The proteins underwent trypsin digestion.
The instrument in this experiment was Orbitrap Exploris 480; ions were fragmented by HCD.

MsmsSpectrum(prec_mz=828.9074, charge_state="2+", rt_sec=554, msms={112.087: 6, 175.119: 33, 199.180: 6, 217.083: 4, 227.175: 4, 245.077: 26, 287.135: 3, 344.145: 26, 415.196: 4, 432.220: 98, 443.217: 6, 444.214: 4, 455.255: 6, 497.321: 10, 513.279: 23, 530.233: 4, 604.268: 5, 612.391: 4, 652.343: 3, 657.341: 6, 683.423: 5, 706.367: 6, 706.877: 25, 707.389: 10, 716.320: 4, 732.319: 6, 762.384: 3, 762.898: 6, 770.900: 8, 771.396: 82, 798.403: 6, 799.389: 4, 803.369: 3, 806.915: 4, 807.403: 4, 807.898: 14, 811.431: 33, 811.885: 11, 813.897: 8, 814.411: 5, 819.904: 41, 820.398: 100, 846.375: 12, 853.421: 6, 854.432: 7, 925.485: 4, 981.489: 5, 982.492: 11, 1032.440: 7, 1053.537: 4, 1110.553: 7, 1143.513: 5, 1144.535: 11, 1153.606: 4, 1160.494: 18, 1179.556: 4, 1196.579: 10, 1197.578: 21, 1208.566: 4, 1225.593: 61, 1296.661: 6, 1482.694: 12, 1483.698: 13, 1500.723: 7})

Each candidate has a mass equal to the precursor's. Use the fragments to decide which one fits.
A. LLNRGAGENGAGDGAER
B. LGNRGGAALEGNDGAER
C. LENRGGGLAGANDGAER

Which one? A, LLNRGAGENGAGDGAER.

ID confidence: near certain
Peaks accounted for: 175.119 y1 | 432.220 y4 | 604.268 y6 | 732.319 y8 | 846.375 y9 | 1032.440 y11 | 1160.494 y13 | 227.175 b2 | 497.321 b4 | 811.431 b8 | 925.485 b9 | 982.492 b10 | 1053.537 b11 | 1110.553 b12 | 1225.593 b13 | 1482.694 b16 | 287.135 y2-NH3 | 415.196 y4-NH3 | 1208.566 b13-NH3 | 199.180 a2 | 819.904 parent-H2O^2 | 820.398 parent-NH3^2 | 112.087 imm(R-NH3) | 1483.698 b16+i